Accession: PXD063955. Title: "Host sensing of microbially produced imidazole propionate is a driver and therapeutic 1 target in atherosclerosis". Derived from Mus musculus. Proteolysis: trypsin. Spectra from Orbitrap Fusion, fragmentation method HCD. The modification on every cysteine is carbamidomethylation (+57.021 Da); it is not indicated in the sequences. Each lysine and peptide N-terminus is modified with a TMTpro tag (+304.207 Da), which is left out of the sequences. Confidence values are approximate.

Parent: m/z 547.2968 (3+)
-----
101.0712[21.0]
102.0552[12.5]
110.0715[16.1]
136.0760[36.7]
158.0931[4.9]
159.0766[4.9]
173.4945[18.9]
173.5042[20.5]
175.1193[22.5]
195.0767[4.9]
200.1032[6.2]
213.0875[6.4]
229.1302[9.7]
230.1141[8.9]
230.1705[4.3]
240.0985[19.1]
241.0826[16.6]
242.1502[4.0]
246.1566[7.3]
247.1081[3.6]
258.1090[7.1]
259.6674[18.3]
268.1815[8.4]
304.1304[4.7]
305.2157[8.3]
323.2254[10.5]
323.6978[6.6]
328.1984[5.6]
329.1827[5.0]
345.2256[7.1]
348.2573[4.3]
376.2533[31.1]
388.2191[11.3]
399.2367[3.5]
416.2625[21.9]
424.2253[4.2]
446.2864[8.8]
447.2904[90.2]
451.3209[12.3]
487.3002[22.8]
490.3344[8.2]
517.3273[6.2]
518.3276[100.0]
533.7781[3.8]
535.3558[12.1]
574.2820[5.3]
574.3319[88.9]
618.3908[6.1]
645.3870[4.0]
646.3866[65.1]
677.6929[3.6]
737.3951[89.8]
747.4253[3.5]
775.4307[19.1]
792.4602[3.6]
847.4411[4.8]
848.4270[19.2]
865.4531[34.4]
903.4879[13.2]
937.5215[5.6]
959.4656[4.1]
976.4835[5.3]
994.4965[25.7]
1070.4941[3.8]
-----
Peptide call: AAAQEQYSAAVAR [0.99]
Mods: only the fixed ones
Elemental formula: C64[13C]7H115N19[15N]2O23
Precursor mass error: +2.2 ppm
Share of listed intensity explained: 79%
Protein match: Inter-alpha-trypsin inhibitor heavy chain H4 (ITIH4, Q3T052)
Position in protein: 100-112
Taxon: Bos taurus
Stretches of unproven order: none
What each peak is: 101.0712 = imm Q; 102.0552 = imm E; 136.0760 = imm Y; 158.0931 = y1-NH3; 159.0766 = internal SA; 175.1193 = y1; 200.1032 = internal AQ; 229.1302 = y2-NH3; 230.1141 = internal SAA; 240.0985 = internal QE-H2O; 242.1502 = internal AAV; 246.1566 = y2; 258.1090 = internal QE; 305.2157 = cleaved tag; 328.1984 = y3-NH3; 329.1827 = internal SAAV; 345.2256 = y3; 348.2573 = a1; 376.2533 = b1; 399.2367 = y4-NH3; 416.2625 = y4; 424.2253 = y8-H2O++; 447.2904 = b2; 487.3002 = y5; 490.3344 = a3; 518.3276 = b3; 574.3319 = y6; 618.3908 = a4; 646.3866 = b4; 737.3951 = y7; 775.4307 = b5; 847.4411 = y8-H2O; 848.4270 = y8-NH3; 865.4531 = y8; 903.4879 = b6; 976.4835 = y9-H2O; 994.4965 = y9